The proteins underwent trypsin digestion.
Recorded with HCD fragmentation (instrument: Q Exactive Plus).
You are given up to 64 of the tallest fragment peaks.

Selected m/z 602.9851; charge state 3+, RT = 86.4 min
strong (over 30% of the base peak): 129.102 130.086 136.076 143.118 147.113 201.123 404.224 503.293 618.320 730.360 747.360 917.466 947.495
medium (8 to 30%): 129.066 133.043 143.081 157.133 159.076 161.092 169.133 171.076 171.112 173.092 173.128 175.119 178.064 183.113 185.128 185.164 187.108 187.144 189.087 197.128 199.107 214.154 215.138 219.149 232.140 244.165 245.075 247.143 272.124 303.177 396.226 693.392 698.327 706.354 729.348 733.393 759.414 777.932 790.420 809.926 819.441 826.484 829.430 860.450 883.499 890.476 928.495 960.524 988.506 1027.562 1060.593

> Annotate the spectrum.
175.119 → y1
232.140 → y2
303.177 → y3
404.224 → y4
503.293 → y5
618.320 → y6
747.360 → y7
860.450 → y8
917.466 → y9
988.506 → y10
759.414 → y14++
809.926 → y15++
189.087 → b2
706.354 → b6
819.441 → b7
890.476 → b8
947.495 → b9
729.348 → y7-H2O
777.932 → y15-CH4SO++
171.076 → b2-H2O
272.124 → b3-H2O
883.499 → b9-CH4SO
161.092 → a2
129.066 → int(AG)
143.118 → int(GL-CO)
157.133 → int(LA-CO)
171.112 → int(GL)
173.092 → int(TA)
173.128 → int(VT-CO)
183.113 → int(VT-H2O)
185.128 → int(LA)
187.144 → int(TL-CO)
197.128 → int(TL-H2O)
201.123 → int(VT)
215.138 → int(TL)
245.075 → int(ED)

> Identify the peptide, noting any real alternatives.
STTLRM[Oxidation]LAGLEDVTAGR
Assignment confidence: 0.99
Other possibilities: none

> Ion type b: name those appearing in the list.
b2, b6, b7, b8 and b9.

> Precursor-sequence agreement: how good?
theoretical_mz=602.9841; error=+1.6 ppm.

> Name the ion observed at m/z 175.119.
m/z 175.119 is due to y1, that is, the last residue (R), charge 1+.